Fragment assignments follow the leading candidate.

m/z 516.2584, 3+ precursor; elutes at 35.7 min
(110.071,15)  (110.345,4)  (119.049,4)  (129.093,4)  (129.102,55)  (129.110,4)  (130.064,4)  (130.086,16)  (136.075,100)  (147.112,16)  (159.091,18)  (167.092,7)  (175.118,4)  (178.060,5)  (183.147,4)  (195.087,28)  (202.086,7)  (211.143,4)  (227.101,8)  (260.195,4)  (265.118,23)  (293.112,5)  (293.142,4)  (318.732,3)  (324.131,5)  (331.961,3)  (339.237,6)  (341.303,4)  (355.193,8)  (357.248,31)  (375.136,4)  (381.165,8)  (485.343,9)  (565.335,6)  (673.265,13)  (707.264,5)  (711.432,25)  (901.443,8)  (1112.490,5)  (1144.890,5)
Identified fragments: 147.112: y1 +K, 260.195: y2 +L, 357.248: y3 +P, 485.343: y4 +K, 711.432: y6 +PE, 293.112: b2 +YE, 673.265: b5 +GHW, 129.102: y1-H2O, 130.086: y1-NH3, 339.237: y3-H2O, 265.118: a2, 167.092: internal GH-CO, 183.147: internal PL-CO, 195.087: internal GH, 211.143: internal PL, 227.101: internal PE, 324.131: internal EGH, 355.193: internal PEK, 381.165: internal GHW, 565.335: internal PEKPL, 110.071: imm(H), 136.075: imm(Y), 159.091: imm(W)
Peptide: YEGHWYPEKPLK [0.99]
Molecular formula: C75H103N17O19
Monoisotopic mass: 1545.7616 Da
Mass error: -5.3 ppm
Matched intensity: 84%
Observed mass: 1545.753 Da
Order taken from the database: Y1-E2, G3-W5, P7-E8

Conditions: The specimen is from Homo sapiens. Peptides were produced with trypsin as the protease. The fragments were produced by HCD.